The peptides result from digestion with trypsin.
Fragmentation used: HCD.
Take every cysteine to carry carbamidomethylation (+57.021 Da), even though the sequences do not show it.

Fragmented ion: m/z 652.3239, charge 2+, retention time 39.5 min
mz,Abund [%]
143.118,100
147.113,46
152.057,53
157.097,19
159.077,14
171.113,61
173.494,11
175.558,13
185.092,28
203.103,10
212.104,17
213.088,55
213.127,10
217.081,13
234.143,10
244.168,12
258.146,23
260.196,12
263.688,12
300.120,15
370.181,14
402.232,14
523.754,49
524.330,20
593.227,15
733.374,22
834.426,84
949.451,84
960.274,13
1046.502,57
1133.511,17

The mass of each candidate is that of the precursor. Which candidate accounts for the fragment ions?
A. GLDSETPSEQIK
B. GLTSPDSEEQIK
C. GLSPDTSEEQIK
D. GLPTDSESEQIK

Option: C; peptide: GLSPDTSEEQIK. b and y ions that find a matching peak: 4 for A, 5 for B, 9 for C and 5 for D.

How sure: 99%
What each peak is: 143.118 a2 | 147.113 y1 | 157.097 int SP-CO | 171.113 b2 | 185.092 int SP | 213.088 int PD | 217.081 int DT | 258.146 b3 | 260.196 y2 | 300.120 int SPD | 523.754 y9^2+ | 733.374 y6 | 834.426 y7 | 949.451 y8 | 1046.502 y9